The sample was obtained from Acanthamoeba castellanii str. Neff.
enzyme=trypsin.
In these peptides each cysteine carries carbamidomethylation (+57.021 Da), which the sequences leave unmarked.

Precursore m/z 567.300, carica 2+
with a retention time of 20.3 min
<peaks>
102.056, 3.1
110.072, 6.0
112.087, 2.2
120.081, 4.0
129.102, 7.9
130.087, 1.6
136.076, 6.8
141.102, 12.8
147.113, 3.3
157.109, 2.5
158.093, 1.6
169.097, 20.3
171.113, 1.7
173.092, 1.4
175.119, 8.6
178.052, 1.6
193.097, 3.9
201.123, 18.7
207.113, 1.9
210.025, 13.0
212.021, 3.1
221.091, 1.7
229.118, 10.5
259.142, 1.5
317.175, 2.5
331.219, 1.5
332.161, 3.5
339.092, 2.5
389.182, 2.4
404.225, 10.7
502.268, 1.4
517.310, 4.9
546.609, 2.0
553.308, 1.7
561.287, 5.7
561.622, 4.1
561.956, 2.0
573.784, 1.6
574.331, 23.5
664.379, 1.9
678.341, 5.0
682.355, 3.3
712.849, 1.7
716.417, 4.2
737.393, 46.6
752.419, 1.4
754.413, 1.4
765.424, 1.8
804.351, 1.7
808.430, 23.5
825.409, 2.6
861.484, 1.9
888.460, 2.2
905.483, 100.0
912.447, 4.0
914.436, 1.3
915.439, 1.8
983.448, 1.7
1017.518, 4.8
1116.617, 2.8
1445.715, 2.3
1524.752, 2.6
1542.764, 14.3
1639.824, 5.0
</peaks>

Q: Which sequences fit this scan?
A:
  VEPAYGLGATR: very high

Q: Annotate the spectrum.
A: 102.056 immonium E, 112.087 immonium R-NH3, 136.076 immonium Y, 141.102 internal-PA-CO, 157.109 y1-H2O, 158.093 y1-NH3, 169.097 internal-PA, 171.113 internal-GL, 173.092 internal-AT, 175.119 y1, 193.097 internal-YG-CO, 201.123 a2, 221.091 internal-YG, 229.118 b2, 259.142 y2-NH3, 332.161 internal-PAY, 389.182 internal-PAYG, 404.225 y4, 502.268 internal-PAYGL, 517.310 y5, 574.331 y6, 737.393 y7, 808.430 y8, 888.460 y9-NH3, 905.483 y9

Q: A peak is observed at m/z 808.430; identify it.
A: That peak, m/z 808.430, is y8: the last 8 residues (AYGLGATR), charge 1+.

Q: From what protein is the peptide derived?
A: Hsp20/alpha crystallin superfamily protein (ACA1_209250, L8GZP5), residues 92 to 102.

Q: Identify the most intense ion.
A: The peak at m/z 905.483 is y9: the last 9 residues (PAYGLGATR), charge 1+.